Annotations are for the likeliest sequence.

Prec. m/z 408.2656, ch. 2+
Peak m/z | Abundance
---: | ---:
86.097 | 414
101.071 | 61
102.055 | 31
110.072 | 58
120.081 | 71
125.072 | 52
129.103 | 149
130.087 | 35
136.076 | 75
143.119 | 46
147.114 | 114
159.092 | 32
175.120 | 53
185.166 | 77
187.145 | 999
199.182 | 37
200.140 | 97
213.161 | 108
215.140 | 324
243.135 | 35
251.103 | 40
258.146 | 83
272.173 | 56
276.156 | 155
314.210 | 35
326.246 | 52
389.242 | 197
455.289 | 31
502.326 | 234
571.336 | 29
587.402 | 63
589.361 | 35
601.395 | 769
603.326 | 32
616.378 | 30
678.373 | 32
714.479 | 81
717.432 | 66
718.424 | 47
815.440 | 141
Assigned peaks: 187.145 (a2), 601.395 (y5), 86.097 (Imm-L/I), 215.140 (b2), 502.326 (y4), 389.242 (y3), 276.156 (y2), 129.103 (y1-H2O), 147.114 (y1), 213.161 (int(LV)), 258.146 (y2-H2O), 714.479 (y6), 185.166 (int(LV-CO)), 326.246 (int(LVI)), 314.210 (b3), 243.135 (int(IE)), 130.087 (y1-NH3), 455.289 (int(VIIE)), 102.055 (Imm-E)
Call: TLVIIEK
Estimated confidence: high, 99%
PTMs: none; Monoisotopic mass: 814.5164 Da; Precursor mass error: +0.3 ppm; Intensity explained: 77%; Bonds covered: 6 of 6; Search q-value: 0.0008; From protein: Protein PAT1 homolog 1 (PATL1, Q86TB9); Location: 522-528; Precursor neutral mass: 814.517 Da

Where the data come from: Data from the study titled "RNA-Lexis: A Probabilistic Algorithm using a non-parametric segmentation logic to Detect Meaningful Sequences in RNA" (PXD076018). organism=Homo sapiens. Cleaved with trypsin. Analysis was carried out on Orbitrap Exploris 480. These are deconvoluted peaks, so an ion of higher charge, the precursor included, can appear at its 1+ m/z.